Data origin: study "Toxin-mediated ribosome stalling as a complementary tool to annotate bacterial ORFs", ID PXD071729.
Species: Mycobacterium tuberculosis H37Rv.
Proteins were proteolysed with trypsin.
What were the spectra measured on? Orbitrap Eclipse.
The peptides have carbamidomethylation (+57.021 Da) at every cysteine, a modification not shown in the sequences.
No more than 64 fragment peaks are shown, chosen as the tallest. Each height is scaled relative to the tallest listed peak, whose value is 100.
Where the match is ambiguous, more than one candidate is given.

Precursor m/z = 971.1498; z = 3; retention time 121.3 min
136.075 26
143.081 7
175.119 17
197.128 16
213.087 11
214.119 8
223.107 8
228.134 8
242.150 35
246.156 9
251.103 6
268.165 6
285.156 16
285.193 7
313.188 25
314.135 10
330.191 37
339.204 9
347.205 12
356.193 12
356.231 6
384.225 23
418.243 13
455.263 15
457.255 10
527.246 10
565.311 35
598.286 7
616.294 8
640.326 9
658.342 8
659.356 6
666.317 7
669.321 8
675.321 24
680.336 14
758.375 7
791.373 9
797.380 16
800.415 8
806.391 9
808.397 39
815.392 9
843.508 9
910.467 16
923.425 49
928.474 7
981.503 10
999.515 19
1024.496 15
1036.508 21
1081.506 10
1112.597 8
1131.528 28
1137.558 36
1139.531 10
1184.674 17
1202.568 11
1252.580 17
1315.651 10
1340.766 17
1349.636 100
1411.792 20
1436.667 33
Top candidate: AAVAAASDGTIALLSYSPDTLDQDFATAR
Confidence in the match: confident, 99%
Modifications: none; Precursor mass error: +1.0 ppm; Share of listed intensity explained: 67%; Bonds covered: 22 of 28; Protein's organism: Mycobacterium tuberculosis; Residues the ladder does not order: S7-T10, L14-Y16
Peak identities:
Imm-Y 136.08
b2 143.08
y1 175.12
int(PD) 213.09
int(AAA) 214.12
int(SY-28) 223.11
b3 242.15
y2 246.16
int(SY) 251.10
a4 285.19
b4 313.19
int(PDT) 314.14
y3 347.21
a5 356.23
b5 384.23
y4 418.24
b6 455.26
y5 565.31
y12-18^2 666.32
y12^2 675.32
y6 680.34
y7-17 791.37
b10-18 797.38
y7 808.40
b10 815.39
b11-18 910.47
y8 923.43
b11 928.47
b12-18 981.50
b12 999.52
y9 1036.51
b13 1112.60
y10 1137.56
y11 1252.58
y12 1349.64
y13 1436.67
Another precursor seems to contribute: GFVQVAGVNQVGVLLAQSR, 2+, precursor 971.55. Ions: b7 659.36, y8 843.51, y11 1184.67, y13 1340.77